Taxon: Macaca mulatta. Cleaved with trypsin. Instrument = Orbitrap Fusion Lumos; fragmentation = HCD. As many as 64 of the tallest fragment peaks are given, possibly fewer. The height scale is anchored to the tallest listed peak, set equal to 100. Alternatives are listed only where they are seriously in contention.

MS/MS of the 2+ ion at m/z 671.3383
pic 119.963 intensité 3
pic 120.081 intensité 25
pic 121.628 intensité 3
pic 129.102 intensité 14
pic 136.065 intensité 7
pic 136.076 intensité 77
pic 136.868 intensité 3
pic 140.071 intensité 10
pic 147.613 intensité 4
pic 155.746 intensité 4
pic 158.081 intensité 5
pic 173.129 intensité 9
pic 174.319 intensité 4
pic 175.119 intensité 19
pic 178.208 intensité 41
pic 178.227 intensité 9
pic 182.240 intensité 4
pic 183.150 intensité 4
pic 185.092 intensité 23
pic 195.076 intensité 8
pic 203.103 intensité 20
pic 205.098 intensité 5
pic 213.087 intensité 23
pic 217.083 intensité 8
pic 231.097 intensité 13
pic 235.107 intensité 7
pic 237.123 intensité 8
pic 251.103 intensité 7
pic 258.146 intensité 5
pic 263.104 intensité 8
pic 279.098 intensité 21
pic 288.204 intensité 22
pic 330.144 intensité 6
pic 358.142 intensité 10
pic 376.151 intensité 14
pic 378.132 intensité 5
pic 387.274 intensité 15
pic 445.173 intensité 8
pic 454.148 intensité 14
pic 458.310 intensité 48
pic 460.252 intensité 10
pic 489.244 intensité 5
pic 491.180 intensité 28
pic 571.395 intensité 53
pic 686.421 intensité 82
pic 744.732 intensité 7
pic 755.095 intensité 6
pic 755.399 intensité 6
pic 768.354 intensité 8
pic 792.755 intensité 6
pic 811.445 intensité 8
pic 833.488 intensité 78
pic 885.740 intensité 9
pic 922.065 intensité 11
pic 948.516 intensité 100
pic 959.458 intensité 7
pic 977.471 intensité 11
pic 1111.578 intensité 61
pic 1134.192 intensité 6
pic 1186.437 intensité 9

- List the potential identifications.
  ETYDFDIAVLR
Match confidence: secure

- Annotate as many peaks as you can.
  {"imm. F": 120.08, "imm. Y": 136.08, "y1": 175.12, "a2": 203.10, "b2-H2O": 213.09, "b2": 231.10, "int. DF-CO": 235.11, "int. YD-CO": 251.10, "int. DF": 263.10, "int. YD": 279.10, "y2": 288.20, "b3-H2O": 376.15, "int. DFD": 378.13, "y3": 387.27, "y4": 458.31, "b4-H2O": 491.18, "y5": 571.40, "y6": 686.42, "y7": 833.49, "y8": 948.52, "y9": 1111.58}

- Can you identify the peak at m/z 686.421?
  The peak at m/z 686.421 is y6: the last 6 residues (DIAVLR), charge 1+.

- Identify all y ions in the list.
  y1, y2, y3, y4, y5, y6, y7, y8 and y9.

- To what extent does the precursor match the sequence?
  Calculated m/z 671.3379 implies an error of +0.6 ppm.

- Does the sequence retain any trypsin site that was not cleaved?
  Missed sites: 0.